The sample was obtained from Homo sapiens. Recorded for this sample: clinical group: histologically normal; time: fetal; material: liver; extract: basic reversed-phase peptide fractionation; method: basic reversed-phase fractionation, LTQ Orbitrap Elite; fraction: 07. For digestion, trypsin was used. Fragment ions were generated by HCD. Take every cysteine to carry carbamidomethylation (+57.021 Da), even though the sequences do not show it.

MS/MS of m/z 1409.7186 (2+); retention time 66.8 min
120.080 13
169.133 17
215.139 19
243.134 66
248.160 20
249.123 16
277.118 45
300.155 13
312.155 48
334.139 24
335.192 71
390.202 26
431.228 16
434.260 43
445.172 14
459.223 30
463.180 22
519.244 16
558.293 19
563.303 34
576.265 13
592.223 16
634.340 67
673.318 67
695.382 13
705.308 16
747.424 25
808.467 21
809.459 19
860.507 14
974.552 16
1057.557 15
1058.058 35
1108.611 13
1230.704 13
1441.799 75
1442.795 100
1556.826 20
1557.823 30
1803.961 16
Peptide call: IEFEGQ(deam)PVDFVDPNKQNLIAEVSTK
Reliability: 85%
Other candidates: IEFEGQPVDFVDPNKQNLIAEVSTK via the M+1 peak, probability 10%; IEFEGQPVDFVDPN(deam)KQNLIAEVSTK, probability 5%
Precursor mass error: +5.5 ppm; Bond coverage: 16 of 24; Protein match: Carbamoyl-phosphate synthase [ammonia], mitochondrial (CPS1, P31327); Residues: 183-207; Order not fixed by the main ion series: I1-E2, P7-V11, P13-N14, K15-Q16, T24-K25
Labelled peaks, assuming the first: 248.160: y2 | 335.192: y3 | 434.260: y4 | 563.303: y5 | 634.340: y6 | 747.424: y7 | 860.507: y8 | 974.552: y9 | 1230.704: y11 | 1441.799: y13 | 1556.826: y14 | 1057.557: y19^2+ | 243.134: b2 | 390.202: b3 | 519.244: b4 | 576.265: b5 | 705.308: b6 | 215.139: a2 | 249.123: int. EF-CO | 277.118: int. EF | 300.155: int. AEV | 312.155: int. PVD | 334.139: int. FEG | 459.223: int. PVDF | 463.180: int. EFEG | 558.293: int. PVDFV | 673.318: int. PVDFVD | 695.382: int. PNKQNL | 120.080: immonium F | 1058.058: y19^2+ M+1 | 1442.795: y13 M+1 | 1557.823: y14 M+1